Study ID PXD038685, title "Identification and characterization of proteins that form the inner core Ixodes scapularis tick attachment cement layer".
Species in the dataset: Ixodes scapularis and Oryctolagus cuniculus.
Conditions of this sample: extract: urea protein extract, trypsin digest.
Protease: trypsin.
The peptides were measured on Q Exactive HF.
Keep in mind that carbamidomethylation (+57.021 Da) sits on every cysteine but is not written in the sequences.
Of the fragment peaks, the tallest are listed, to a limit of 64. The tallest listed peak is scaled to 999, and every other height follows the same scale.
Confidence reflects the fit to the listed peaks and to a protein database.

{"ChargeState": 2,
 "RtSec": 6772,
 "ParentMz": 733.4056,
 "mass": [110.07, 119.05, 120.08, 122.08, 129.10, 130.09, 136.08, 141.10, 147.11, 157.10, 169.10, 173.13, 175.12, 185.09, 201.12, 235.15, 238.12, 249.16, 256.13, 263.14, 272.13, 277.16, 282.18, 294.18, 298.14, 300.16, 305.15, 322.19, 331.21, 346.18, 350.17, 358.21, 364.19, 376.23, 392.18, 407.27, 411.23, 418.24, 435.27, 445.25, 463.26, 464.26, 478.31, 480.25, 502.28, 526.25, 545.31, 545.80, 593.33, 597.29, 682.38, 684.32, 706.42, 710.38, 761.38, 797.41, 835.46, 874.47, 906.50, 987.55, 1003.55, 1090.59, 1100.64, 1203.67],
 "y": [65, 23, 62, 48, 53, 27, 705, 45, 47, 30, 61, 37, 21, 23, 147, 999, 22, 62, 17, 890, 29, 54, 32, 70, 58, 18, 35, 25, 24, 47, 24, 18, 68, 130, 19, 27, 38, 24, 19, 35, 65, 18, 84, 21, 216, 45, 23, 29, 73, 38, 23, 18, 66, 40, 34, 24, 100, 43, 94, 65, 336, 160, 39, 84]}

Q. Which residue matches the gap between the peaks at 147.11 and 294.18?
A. Observed 147.07, residue mass 147.07, matched to phenylalanine (F).

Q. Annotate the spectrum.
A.
y1 +K 147.11
y2 +F 294.18
y3 +L 407.27
y4 +A 478.31
y5 +D 593.33
y6 +I 706.42
y7 +E 835.46
y7²⁺ 418.24
y8 +A 906.50
y9 +P 1003.55
y9²⁺ 502.28
y10 +S 1090.59
y10²⁺ 545.80
y11 +L 1203.67
b2 +VY 263.14
b3 +L 376.23
b4 +S 463.26
y1-H2O 129.10
y1-NH3 130.09
y2-NH3 277.16
b3-H2O 358.21
b4-H2O 445.25
a2 235.15
PA-CO internal 141.10
SP-CO internal 157.10
PA internal 169.10
LS-CO internal 173.13
SP internal 185.09
LS internal 201.12
SPA-H2O internal 238.12
SPA internal 256.13
PAE internal 298.14
IDA internal 300.16
YLS-H2O internal 346.18
YLS internal 364.19
PAEI internal 411.23
PAEID internal 526.25
PAEIDA internal 597.29
imm(F) 120.08
imm(Y) 136.08

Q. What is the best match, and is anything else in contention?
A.
1. VYLSPAEIDALFK - firm

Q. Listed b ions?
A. b2, b3 and b4.